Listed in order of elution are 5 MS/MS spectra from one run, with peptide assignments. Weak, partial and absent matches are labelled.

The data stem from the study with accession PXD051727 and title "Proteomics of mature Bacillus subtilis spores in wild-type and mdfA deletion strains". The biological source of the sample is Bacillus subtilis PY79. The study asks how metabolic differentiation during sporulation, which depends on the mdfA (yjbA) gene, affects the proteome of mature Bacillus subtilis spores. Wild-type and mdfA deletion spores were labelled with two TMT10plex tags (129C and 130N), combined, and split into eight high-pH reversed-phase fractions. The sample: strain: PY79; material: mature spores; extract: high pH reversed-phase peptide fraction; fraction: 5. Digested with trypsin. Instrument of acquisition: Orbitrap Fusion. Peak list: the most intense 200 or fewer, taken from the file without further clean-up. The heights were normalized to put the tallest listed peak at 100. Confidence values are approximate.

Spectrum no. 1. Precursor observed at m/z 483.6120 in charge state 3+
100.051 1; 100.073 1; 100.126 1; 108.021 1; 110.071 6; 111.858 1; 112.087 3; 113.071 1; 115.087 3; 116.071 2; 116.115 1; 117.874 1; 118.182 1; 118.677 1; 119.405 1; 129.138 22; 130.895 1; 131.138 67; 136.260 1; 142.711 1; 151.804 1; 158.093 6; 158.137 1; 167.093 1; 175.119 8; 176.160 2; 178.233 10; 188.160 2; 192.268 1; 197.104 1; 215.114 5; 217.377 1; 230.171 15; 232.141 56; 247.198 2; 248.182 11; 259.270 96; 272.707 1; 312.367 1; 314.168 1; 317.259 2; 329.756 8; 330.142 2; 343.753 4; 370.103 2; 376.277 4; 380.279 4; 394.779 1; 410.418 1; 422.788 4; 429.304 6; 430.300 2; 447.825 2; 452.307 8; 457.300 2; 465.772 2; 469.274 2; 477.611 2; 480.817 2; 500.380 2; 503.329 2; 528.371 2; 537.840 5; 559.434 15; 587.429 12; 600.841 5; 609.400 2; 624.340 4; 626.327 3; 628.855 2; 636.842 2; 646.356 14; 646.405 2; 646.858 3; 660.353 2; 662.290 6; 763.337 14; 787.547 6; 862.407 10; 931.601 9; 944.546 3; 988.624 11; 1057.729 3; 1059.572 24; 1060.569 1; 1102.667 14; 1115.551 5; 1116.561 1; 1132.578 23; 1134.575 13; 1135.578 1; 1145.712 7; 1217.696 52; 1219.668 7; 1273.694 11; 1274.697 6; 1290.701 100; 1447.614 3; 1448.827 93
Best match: (tmt)-K(tmt)VTGSGNN(deam)GR
Reliability: 0.99
Modifications: a TMT 6/10/11-plex tag on the N-terminus, a TMT 6/10/11-plex tag on K1 and deamidation on N8
Taxon: Bacillus subtilis
Residues the ladder does not order: none
Peak assignments: 112.09 (immonium R-17) | 129.14 (tag reporter) | 131.14 (tag reporter) | 158.09 (y1-17) | 175.12 (y1) | 215.11 (y2-17) | 230.17 (whole tag) | 232.14 (y2) | 330.14 (y3-17) | 343.75 (b2^2) | 422.79 (b4^2) | 457.30 (b5-18^2) | 477.61 (precursor-18^3) | 559.43 (a1) | 587.43 (b1) | 600.84 (b8-17^2) | 628.86 (b9-18^2) | 662.29 (y7) | 763.34 (y8) | 787.55 (b3) | 862.41 (y9) | 931.60 (b5) | 988.62 (b6) | 1102.67 (b7) | 1217.70 (b8) | 1448.83 (precursor)

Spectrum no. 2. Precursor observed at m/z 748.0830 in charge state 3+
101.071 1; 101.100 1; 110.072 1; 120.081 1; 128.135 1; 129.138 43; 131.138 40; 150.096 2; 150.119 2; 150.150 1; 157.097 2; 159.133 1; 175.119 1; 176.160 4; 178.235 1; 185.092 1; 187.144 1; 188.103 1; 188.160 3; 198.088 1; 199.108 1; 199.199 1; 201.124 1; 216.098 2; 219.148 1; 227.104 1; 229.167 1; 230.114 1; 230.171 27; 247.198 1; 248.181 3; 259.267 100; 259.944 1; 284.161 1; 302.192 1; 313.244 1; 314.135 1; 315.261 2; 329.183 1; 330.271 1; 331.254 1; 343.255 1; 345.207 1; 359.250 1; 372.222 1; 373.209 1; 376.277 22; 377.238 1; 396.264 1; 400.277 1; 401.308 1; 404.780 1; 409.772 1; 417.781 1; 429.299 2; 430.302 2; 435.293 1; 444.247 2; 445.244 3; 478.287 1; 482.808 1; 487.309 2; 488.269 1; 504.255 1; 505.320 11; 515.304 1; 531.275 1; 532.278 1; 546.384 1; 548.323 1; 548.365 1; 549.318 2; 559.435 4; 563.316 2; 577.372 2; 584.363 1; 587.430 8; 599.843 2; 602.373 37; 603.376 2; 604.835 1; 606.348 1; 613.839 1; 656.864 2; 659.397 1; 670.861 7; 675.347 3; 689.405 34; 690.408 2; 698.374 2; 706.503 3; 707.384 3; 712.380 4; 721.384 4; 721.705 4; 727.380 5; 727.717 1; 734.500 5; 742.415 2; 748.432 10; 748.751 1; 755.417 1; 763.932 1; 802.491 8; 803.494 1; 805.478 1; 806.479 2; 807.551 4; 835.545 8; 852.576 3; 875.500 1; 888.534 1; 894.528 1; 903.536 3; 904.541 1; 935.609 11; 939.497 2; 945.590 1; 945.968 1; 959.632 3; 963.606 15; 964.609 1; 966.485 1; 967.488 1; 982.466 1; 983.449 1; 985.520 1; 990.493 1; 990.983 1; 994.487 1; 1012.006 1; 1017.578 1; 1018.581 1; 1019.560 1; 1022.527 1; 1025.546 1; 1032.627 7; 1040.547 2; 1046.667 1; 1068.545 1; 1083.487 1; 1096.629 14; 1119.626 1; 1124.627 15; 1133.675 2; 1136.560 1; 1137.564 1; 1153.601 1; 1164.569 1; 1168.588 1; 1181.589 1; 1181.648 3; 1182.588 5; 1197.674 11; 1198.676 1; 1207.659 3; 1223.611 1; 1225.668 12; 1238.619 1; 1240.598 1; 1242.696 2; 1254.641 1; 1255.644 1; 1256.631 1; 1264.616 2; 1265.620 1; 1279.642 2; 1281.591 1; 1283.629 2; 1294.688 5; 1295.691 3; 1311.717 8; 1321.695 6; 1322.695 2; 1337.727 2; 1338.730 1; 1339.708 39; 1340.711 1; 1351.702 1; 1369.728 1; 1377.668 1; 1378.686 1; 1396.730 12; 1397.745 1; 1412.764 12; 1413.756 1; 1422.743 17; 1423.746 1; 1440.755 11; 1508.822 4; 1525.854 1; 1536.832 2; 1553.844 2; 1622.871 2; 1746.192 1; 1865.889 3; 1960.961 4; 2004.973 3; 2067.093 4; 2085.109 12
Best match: (tmt)-K(tmt)FTQC(cam)TN(deam)TISPEK(tmt)
Reliability: 0.30
Also possible: something unlisted 0.70
Peak assignments: 101.07 (immonium Q) | 120.08 (immonium F) | 128.14 (tag reporter) | 129.14 (tag reporter) | 131.14 (tag reporter) | 157.10 (int. SP-28) | 185.09 (int. SP) | 199.11 (int. PE-28) | 201.12 (int. IS) | 227.10 (int. PE) | 230.11 (int. TQ) | 230.17 (whole tag) | 314.14 (int. SPE) | 345.21 (y4^2) | 359.25 (y1-17) | 376.28 (y1) | 487.31 (y2-18) | 505.32 (y2) | 559.44 (a1) | 584.36 (y3-18) | 587.43 (b1) | 602.37 (y3) | 603.38 (y3+i) | 689.41 (y4) | 690.41 (y4+i) | 706.50 (a2) | 734.50 (b2) | 742.42 (precursor-17^3) | 802.49 (y5) | 803.49 (y5+i) | 807.55 (a3) | 835.55 (b3) | 903.54 (y6) | 904.54 (y6+i) | 935.61 (a4) | 945.59 (b4-18) | 963.61 (b4) | 964.61 (b4+i) | 1207.66 (b6-17) | 1279.64 (y9) | 1311.72 (a7) | 1321.70 (b7-18) | 1322.70 (b7-18+i) | 1339.71 (b7) | 1340.71 (b7+i) | 1412.76 (a8) | 1413.76 (a8+i) | 1422.74 (b8-18) | 1423.75 (b8-18+i) | 1440.76 (b8) | 1525.85 (a9) | 1536.83 (b9-17) | 1553.84 (b9) | 1622.87 (b10-18)

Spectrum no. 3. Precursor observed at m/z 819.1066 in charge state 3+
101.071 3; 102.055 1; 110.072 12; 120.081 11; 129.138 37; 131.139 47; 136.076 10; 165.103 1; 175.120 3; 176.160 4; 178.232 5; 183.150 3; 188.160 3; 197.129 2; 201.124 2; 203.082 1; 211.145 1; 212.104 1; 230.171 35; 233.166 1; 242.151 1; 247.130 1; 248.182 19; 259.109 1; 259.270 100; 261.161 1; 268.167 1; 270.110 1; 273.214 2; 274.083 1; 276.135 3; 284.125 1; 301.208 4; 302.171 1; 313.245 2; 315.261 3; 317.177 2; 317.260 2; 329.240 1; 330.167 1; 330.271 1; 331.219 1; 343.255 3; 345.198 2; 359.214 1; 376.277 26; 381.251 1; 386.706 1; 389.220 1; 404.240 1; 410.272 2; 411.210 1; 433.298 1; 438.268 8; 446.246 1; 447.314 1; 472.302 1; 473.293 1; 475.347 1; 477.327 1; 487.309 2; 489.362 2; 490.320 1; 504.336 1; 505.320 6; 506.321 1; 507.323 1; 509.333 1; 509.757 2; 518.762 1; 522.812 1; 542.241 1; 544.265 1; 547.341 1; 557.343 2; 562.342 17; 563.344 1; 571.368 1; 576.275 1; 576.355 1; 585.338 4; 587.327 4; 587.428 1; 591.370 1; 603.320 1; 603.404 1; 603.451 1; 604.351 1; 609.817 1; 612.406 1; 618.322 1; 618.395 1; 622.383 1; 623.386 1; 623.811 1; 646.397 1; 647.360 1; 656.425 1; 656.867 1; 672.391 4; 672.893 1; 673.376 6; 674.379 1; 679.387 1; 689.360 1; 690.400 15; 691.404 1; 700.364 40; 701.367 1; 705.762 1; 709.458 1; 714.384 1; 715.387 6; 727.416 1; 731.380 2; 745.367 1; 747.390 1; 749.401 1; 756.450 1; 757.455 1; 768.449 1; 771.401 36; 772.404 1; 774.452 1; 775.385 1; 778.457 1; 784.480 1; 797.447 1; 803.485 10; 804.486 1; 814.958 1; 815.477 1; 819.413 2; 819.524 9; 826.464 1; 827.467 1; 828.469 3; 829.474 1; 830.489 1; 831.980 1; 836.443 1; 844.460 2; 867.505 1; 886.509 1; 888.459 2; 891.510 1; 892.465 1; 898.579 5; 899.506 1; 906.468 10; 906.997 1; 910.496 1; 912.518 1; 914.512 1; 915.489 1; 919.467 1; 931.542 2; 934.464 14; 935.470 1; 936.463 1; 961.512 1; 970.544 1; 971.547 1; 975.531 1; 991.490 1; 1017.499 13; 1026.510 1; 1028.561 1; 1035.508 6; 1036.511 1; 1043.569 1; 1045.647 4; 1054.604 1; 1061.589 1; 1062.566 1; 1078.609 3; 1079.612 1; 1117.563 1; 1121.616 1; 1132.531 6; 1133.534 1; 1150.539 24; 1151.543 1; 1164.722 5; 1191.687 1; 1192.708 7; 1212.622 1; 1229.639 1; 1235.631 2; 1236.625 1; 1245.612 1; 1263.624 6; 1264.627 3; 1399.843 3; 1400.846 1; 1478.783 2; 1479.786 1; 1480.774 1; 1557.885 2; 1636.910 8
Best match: (tmt)-AHFDAYTN(deam)LIFQIQGEK(tmt) as its M+1 isotope
Reliability: 0.90
Modifications: a TMT 6/10/11-plex tag on the N-terminus, deamidation on N8 and a TMT 6/10/11-plex tag on K17
Taxon: Bacillus subtilis
Residues the ladder does not order: none
Peak assignments: 101.07 (immonium Q) | 102.06 (immonium E) | 110.07 (immonium H) | 120.08 (immonium F) | 129.14 (tag reporter) | 131.14 (tag reporter) | 136.08 (immonium Y) | 230.17 (whole tag) | 233.17 (int. IF-28) | 242.15 (int. QI) | 261.16 (int. IF) | 273.21 (a1) | 276.14 (int. FQ) | 301.21 (b1) | 330.17 (int. TN(deam)L) | 376.28 (y1) | 389.22 (int. IFQ) | 410.27 (a2) | 438.27 (b2) | 487.31 (y2-18) | 505.32 (y2) | 506.32 (y2+i) | 507.32 (y2+2i) | 557.34 (a3) | 562.34 (y3) | 563.34 (y3+i) | 585.34 (b3) | 672.39 (y4-18) | 673.38 (y4-17) | 674.38 (y4-17+i) | 690.40 (y4) | 691.40 (y4+i) | 700.36 (b4) | 701.37 (b4+i) | 771.40 (b5) | 772.40 (b5+i) | 803.49 (y5) | 804.49 (y5+i) | 906.47 (a6) | 914.51 (y6-17) | 931.54 (y6) | 934.46 (b6) | 935.47 (b6+i) | 1017.50 (b7-18) | 1035.51 (b7) | 1036.51 (b7+i) | 1061.59 (y7-17) | 1078.61 (y7) | 1079.61 (y7+i) | 1132.53 (b8-18) | 1133.53 (b8-18+i) | 1150.54 (b8) | 1151.54 (b8+i) | 1191.69 (y8) | 1235.63 (a9) | 1236.63 (a9+i) | 1245.61 (b9-18) | 1263.62 (b9) | 1264.63 (b9+i)

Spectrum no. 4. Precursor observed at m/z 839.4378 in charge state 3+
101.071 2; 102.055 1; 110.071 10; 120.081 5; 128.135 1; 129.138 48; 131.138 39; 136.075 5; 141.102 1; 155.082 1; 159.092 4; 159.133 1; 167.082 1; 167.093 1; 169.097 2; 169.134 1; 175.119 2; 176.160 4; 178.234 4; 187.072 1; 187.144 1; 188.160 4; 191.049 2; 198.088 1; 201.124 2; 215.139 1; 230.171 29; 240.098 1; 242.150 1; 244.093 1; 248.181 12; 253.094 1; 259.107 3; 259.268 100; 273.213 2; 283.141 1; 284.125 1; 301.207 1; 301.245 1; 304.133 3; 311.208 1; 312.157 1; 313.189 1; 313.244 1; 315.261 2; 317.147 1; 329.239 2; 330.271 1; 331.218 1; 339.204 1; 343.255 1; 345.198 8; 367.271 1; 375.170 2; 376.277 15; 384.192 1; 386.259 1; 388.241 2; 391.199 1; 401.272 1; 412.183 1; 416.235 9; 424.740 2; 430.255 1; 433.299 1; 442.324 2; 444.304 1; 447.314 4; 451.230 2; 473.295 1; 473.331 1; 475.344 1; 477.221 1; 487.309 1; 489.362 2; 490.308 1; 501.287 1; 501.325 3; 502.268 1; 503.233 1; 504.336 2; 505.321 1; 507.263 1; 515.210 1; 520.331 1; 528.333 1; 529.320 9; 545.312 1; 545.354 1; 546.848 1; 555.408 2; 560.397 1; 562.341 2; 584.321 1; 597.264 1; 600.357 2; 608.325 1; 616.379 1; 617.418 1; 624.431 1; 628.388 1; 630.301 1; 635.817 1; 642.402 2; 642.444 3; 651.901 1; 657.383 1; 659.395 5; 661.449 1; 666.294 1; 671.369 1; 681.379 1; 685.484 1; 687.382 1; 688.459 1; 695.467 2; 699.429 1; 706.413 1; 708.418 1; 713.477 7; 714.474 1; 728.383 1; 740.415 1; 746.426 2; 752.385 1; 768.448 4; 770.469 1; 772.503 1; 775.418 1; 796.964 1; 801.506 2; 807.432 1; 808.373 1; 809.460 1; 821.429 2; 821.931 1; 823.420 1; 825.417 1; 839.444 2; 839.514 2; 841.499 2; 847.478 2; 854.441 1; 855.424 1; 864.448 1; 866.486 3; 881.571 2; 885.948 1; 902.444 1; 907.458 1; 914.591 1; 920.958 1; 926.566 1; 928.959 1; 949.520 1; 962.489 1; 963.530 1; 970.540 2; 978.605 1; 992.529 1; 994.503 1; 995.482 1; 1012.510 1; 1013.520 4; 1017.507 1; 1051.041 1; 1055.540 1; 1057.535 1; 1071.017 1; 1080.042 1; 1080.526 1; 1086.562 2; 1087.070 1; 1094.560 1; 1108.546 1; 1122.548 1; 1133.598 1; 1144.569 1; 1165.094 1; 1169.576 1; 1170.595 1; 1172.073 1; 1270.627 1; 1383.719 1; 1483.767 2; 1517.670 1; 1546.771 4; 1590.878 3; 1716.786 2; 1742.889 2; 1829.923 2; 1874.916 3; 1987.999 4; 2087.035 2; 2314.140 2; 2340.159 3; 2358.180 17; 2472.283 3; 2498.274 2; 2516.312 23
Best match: unknown

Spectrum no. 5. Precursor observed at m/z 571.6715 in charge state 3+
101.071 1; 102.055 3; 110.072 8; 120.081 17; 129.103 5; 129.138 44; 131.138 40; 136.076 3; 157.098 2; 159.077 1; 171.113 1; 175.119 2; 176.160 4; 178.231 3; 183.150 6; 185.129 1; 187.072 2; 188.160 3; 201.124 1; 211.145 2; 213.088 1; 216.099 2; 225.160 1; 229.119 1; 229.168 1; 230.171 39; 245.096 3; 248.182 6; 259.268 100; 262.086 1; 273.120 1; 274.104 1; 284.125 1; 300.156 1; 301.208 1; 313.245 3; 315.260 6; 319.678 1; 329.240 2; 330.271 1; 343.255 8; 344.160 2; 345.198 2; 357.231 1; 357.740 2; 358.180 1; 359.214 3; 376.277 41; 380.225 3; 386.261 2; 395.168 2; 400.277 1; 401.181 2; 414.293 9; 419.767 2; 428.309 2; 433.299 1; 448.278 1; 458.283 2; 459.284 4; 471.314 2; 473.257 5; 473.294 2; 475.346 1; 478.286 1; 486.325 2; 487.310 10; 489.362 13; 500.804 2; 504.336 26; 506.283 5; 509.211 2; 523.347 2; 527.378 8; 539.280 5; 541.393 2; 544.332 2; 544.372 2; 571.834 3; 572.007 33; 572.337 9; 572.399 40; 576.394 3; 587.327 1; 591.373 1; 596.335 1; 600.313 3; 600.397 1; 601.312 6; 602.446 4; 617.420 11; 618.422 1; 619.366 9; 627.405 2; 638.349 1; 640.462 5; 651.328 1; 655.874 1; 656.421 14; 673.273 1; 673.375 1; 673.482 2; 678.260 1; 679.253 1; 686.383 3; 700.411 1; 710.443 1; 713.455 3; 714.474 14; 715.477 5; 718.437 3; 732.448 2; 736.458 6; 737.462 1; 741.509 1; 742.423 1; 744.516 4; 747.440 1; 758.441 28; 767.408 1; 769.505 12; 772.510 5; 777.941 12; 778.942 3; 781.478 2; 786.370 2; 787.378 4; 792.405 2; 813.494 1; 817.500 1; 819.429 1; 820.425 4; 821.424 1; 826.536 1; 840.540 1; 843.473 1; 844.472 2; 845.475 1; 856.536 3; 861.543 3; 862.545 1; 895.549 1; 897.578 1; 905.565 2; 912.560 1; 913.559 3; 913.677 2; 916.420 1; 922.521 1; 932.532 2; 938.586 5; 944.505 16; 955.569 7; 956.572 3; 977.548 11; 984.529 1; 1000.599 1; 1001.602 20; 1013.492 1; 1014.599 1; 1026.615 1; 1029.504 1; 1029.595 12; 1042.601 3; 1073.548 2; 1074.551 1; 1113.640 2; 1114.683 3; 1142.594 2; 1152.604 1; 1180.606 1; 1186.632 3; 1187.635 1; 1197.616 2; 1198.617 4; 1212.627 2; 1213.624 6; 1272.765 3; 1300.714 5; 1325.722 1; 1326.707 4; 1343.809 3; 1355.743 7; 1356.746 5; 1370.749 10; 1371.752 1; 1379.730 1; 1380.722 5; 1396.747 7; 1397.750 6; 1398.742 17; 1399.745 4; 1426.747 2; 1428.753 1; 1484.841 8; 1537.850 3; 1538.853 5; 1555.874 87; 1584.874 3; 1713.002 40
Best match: (tmt)-LALLEADVNFK(tmt) plus a sodium ion in place of a proton (+21.982 Da), site not determined
Reliability: 0.90
Taxon: Bacillus subtilis
Peak assignments: 102.06 (immonium E) | 120.08 (immonium F) | 129.14 (tag reporter) | 131.14 (tag reporter) | 230.17 (whole tag) | 315.26 (a1) | 343.26 (b1) | 376.28 (y1) | 414.29 (b2) | 523.35 (y2) | 527.38 (b3) | 640.46 (b4) | 736.46 (y4) | 737.46 (y4+i) | 741.51 (a5) | 769.51 (b5) | 840.54 (b6) | 944.51 (y6) | 977.55 (b7) | 1073.55 (y7) | 1074.55 (y7+i) | 1186.63 (y8) | 1187.64 (y8+i) | 1370.75 (y10) | 1371.75 (y10+i) | 1713.00 (precursor)